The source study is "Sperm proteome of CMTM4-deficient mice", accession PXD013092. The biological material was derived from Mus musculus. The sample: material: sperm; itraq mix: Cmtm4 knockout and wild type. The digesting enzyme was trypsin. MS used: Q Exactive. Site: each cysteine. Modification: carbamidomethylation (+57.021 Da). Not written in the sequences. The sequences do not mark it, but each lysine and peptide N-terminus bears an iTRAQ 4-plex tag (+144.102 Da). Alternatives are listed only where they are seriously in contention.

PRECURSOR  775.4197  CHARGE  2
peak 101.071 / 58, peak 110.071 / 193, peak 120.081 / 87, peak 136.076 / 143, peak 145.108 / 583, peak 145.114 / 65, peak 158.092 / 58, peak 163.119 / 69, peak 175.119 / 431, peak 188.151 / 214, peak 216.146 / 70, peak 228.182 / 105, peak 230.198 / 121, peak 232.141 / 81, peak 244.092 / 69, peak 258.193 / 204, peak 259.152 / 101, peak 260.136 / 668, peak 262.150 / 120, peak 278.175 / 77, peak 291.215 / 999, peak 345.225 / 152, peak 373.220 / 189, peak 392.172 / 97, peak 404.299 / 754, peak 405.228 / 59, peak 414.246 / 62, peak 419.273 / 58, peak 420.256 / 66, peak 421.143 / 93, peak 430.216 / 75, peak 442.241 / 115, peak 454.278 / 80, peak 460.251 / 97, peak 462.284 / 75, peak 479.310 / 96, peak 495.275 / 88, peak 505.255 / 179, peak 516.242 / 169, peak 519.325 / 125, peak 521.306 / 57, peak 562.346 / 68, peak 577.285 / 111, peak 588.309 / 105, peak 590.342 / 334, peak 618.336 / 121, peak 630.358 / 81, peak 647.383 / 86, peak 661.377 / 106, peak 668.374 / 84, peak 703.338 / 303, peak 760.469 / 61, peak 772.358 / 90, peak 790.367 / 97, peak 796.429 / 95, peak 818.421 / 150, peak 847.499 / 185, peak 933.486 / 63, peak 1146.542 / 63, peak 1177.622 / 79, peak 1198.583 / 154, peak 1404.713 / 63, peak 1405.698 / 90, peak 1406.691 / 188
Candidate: DISQDSLQDIK [0.99]
Modified residues: only the fixed ones; Calculated mass: 1548.8239 Da; Bonds covered: 10 of 10; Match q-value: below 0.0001; Protein's organism: Mus musculus; Precursor neutral mass: 1548.825 Da
What each peak is: 291.22 [y_1]; 404.30 [y_2]; 260.14 [b_1]; 145.11 [intact tag]; 703.34 [b_5]; 373.22 [b_2]; 847.50 [y_6]; 345.23 [a_2]; 519.33 [y_3]; 442.24 [b_3-18]; 588.31 [b_4]; 460.25 [b_3]; 790.37 [b_6]; 772.36 [b_6-18]; 647.38 [y_4]; 630.36 [y_4-17]; 232.14 [a_1]; 1177.62 [y_9]; 244.09 [int. QD]; 1146.54 [b_9]; 760.47 [y_5]; 101.07 [imm. Q]